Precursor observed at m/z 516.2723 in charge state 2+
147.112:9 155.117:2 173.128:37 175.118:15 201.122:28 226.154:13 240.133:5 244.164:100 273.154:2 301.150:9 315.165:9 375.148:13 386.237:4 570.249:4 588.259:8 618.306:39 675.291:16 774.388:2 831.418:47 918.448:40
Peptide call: LSGGVTGTDPK
Probability correct: 99%
Competing matches: none close
Modified residues: none
Error: +0.5 ppm
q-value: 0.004
Precursor neutral mass: 1030.530 Da
Peak identities:
147.112 9 y1
155.117 2 ?
173.128 37 a2
175.118 15 ?
201.122 28 b2
226.154 13 y2-H2O
240.133 5 b3-H2O
244.164 100 y2
273.154 2 ?
301.150 9 internal-SGGV
315.165 9 b4
375.148 13 internal-TGTD
386.237 4 ?
570.249 4 ?
588.259 8 ?
618.306 39 y6
675.291 16 ?
774.388 2 y8
831.418 47 y9
918.448 40 y10

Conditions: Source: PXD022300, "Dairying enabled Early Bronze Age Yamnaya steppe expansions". The sample: organism: Homo sapiens; material: dental calculus (ancient). The protein sample was treated with trypsin for digestion. Run on Q Exactive HF.